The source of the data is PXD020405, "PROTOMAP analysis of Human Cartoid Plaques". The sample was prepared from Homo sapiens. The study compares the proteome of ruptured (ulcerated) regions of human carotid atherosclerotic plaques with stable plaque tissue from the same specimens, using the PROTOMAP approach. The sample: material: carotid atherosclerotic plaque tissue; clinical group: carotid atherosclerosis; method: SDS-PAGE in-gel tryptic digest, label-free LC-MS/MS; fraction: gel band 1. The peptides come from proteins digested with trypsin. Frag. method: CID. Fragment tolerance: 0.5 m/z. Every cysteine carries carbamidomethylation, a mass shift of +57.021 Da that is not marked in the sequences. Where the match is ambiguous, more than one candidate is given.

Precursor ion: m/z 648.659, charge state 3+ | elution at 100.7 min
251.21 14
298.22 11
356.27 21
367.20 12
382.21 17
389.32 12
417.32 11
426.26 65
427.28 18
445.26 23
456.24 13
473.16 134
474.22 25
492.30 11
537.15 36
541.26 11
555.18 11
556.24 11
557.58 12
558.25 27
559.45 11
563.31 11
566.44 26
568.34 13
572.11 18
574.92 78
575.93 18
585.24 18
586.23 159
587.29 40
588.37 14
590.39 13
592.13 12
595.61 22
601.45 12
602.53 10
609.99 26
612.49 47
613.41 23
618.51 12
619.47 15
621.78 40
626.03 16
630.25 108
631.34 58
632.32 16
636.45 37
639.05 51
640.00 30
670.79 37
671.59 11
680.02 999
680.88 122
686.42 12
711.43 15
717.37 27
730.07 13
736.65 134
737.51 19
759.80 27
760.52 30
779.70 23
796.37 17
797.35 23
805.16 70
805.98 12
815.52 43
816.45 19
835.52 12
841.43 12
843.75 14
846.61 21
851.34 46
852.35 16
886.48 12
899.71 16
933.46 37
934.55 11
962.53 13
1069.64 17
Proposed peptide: (+27.99)-FCHLPIPQPDREPPGR - 0.85
Molecular formula: C86H130N26O24S | Intensity explained: 55% | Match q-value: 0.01 | Organism: Homo sapiens
Assigned peaks: 680.02 -> y12^2+ | 586.23 -> b4 | 473.16 -> b3 | 736.65 -> y13^2+ | 574.92 -> y10^2+ | 805.16 -> y14^2+ | 426.26 -> y4 | 587.29 -> b4 isotope | 558.25 -> a4 | 759.80 -> b12^2+ | 474.22 -> b3 isotope | 445.26 -> a3 | 356.27 -> y6^2+ | 427.28 -> y4 isotope